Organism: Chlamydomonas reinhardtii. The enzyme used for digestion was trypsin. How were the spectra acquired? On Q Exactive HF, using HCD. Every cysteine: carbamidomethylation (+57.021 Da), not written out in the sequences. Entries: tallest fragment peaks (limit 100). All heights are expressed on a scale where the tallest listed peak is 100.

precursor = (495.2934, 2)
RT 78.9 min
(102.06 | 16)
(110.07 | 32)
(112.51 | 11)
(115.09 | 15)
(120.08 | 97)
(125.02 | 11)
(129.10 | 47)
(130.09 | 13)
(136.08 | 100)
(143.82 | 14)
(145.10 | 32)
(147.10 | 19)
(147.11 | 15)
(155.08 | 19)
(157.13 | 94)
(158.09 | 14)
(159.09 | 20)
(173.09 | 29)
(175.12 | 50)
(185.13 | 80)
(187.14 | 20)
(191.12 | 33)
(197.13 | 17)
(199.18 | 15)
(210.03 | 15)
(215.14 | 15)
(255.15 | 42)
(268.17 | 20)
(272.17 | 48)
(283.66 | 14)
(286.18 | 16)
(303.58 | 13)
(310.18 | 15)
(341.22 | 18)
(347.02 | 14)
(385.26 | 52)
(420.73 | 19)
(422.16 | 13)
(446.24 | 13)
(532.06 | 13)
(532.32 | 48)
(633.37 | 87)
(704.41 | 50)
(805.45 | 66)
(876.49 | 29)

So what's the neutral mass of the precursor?
(m/z − 1.00728) × 2 = 988.572 Da.

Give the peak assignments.
- 175.12: y1
- 272.17: y2
- 385.26: y3
- 532.32: y4
- 633.37: y5
- 704.41: y6
- 805.45: y7
- 876.49: y8
- 185.13: b2
- 286.18: b3
- 158.09: y1-17
- 255.15: y2-17
- 268.17: b3-18
- 157.13: a2
- 145.10: AT-28 internal
- 155.08: AT-18 internal
- 173.09: AT internal
- 120.08: Imm-F

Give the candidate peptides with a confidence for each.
{"LATATFLPR": "firm"}

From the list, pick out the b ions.
b2 and b3.

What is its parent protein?
Uncharacterized protein (CHLRE_02g085000v5, A0A2K3E0U1), residues 1216 to 1224.